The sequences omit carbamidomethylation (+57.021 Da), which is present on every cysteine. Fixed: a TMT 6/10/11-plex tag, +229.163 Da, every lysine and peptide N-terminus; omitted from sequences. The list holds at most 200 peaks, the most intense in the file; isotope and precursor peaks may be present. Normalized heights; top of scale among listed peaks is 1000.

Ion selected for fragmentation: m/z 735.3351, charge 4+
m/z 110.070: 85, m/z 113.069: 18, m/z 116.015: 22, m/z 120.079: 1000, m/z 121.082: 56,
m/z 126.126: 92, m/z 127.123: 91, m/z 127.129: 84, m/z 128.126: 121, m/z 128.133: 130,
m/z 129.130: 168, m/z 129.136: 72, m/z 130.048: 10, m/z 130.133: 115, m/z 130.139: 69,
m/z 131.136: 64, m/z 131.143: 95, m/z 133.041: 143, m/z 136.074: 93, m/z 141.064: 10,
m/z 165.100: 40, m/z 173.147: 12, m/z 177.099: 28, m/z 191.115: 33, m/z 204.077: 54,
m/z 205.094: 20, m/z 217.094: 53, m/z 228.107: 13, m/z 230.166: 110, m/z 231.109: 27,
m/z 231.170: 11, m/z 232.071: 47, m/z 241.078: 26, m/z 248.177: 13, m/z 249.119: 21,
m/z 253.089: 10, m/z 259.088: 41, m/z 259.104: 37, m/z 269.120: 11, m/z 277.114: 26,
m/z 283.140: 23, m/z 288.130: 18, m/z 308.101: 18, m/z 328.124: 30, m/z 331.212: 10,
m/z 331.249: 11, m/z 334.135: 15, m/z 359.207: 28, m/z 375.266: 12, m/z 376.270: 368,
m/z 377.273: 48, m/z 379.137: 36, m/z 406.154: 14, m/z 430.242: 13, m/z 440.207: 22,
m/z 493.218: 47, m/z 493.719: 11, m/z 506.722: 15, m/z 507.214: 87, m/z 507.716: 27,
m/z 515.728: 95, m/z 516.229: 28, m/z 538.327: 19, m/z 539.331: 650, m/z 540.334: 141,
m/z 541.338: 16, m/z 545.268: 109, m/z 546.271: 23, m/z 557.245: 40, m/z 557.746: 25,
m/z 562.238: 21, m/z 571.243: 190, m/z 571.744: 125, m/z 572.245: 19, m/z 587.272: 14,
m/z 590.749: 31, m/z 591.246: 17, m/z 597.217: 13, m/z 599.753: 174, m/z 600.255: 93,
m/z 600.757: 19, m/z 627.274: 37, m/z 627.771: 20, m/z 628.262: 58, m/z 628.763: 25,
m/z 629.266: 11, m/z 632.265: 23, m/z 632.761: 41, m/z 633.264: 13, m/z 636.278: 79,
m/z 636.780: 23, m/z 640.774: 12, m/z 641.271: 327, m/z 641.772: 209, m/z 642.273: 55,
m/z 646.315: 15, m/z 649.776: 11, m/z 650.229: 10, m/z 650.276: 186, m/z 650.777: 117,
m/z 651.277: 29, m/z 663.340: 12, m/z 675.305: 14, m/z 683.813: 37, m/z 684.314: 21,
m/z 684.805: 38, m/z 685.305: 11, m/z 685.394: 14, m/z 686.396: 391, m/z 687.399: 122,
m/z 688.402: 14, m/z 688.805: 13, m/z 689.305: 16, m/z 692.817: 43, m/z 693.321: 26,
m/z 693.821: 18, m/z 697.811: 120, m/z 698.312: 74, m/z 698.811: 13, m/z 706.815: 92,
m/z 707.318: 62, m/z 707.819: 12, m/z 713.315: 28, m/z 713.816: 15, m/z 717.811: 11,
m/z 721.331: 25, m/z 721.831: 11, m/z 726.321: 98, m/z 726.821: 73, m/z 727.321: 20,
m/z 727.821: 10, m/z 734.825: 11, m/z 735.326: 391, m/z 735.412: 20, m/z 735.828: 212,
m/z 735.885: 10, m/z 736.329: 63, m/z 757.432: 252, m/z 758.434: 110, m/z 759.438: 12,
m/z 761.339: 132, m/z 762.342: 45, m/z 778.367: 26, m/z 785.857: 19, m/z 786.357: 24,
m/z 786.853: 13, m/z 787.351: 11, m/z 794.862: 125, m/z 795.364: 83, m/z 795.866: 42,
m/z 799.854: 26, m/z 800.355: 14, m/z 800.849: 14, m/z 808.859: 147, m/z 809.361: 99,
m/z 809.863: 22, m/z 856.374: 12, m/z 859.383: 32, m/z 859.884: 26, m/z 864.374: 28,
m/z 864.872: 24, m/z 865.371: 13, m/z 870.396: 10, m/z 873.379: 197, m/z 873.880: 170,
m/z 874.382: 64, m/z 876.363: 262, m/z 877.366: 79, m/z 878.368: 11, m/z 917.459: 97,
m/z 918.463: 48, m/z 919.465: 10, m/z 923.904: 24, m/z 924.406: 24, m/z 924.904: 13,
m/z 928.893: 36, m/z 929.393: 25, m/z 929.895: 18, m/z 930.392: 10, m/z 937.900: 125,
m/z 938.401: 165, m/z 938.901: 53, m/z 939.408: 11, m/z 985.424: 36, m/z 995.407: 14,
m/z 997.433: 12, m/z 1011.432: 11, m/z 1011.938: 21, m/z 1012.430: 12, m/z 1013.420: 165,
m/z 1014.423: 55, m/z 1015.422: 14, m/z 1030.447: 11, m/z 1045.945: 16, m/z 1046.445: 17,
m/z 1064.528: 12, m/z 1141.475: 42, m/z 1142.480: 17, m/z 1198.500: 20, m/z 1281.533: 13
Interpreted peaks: {"376.270": "y1", "539.331": "y2", "686.396": "y3", "757.432": "y4", "917.459": "y5", "1064.528": "y6", "359.207": "b1", "430.242": "b2", "545.268": "b3", "646.315": "b4", "761.339": "b5", "876.363": "b6", "1013.420": "b7", "507.214": "b7^2", "1141.475": "b8", "571.243": "b8^2", "1198.500": "b9", "599.753": "b9^2", "650.276": "b10^2", "706.815": "b11^2", "808.859": "b13^2", "873.379": "b14^2", "937.900": "b15^2", "1011.432": "b16^2", "995.407": "b7-18", "562.238": "b8-18^2", "590.749": "b9-18^2", "1281.533": "b10-18", "641.271": "b10-18^2", "697.811": "b11-18^2", "726.321": "b12-18^2", "799.854": "b13-18^2", "864.374": "b14-18^2", "928.893": "b15-18^2", "331.212": "a1", "985.424": "a7", "177.099": "int. GF-28", "204.077": "int. CA-28", "205.094": "int. GF", "232.071": "int. CA", "241.078": "int. EE-18", "249.119": "int. FE-28", "253.089": "int. DH", "259.088": "int. EE", "259.104": "int. FE-18", "277.114": "int. FE", "308.101": "int. FC", "334.135": "int. GFE", "379.137": "int. FCA", "406.154": "int. FEE", "110.070": "imm. H", "120.079": "imm. F", "133.041": "imm. C(cam)", "136.074": "imm. Y", "230.166": "whole tag", "126.126": "tag reporter", "127.123": "tag reporter", "127.129": "tag reporter", "128.126": "tag reporter", "128.133": "tag reporter", "129.130": "tag reporter", "129.136": "tag reporter", "130.133": "tag reporter", "130.139": "tag reporter", "131.136": "tag reporter", "131.143": "tag reporter", "121.082": "imm. F 13C", "231.170": "whole tag 13C", "377.273": "y1 13C", "507.716": "b7^2 13C", "540.334": "y2 13C", "541.338": "y2 13C2", "546.271": "b3 13C", "571.744": "b8^2 13C", "572.245": "b8^2 13C2", "591.246": "b9-18^2 13C", "600.255": "b9^2 13C", "600.757": "b9^2 13C2", "641.772": "b10-18^2 13C", "642.273": "b10-18^2 13C2", "650.777": "b10^2 13C", "651.277": "b10^2 13C2", "687.399": "y3 13C", "688.402": "y3 13C2", "698.312": "b11-18^2 13C", "698.811": "b11-18^2 13C2", "707.318": "b11^2 13C", "707.819": "b11^2 13C2", "726.821": "b12-18^2 13C", "727.321": "b12-18^2 13C2", "727.821": "b12-18^2 13C3", "758.434": "y4 13C", "759.438": "y4 13C2", "762.342": "b5 13C", "800.355": "b13-18^2 13C", "809.361": "b13^2 13C", "809.863": "b13^2 13C2", "864.872": "b14-18^2 13C", "865.371": "b14-18^2 13C2", "873.880": "b14^2 13C", "874.382": "b14^2 13C2", "877.366": "b6 13C", "878.368": "b6 13C2", "918.463": "y5 13C", "919.465": "y5 13C2", "929.393": "b15-18^2 13C", "929.895": "b15-18^2 13C2", "930.392": "b15-18^2 13C3", "938.401": "b15^2 13C", "938.901": "b15^2 13C2", "939.408": "b15^2 13C3", "1011.938": "b16^2 13C", "1014.423": "b7 13C", "1015.422": "b7 13C2", "1142.480": "b8 13C"}
Likeliest peptide: EADTDDHQGTLGFEEFCAFYK
Probability: 99%
Competing matches: n/a
Chemical formula: C125[13C]8H190N28[15N]2O43S
Mass error: -14.3 ppm
Explained intensity: 79%
Bonds covered: 19 of 20
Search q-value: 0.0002

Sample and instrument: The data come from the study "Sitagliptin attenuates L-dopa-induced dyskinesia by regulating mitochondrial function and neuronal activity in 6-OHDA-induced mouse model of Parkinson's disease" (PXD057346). The origin of the sample is Mus musculus. Experimental condition: run type: fraction series; material: striatum; mixed conditions: vehicle + L-dopa and sitagliptin + L-dopa; fraction: fraction 11. Digestion was done with trypsin. The fragmentation method was HCD, and the measurements were made on Orbitrap Exploris 240.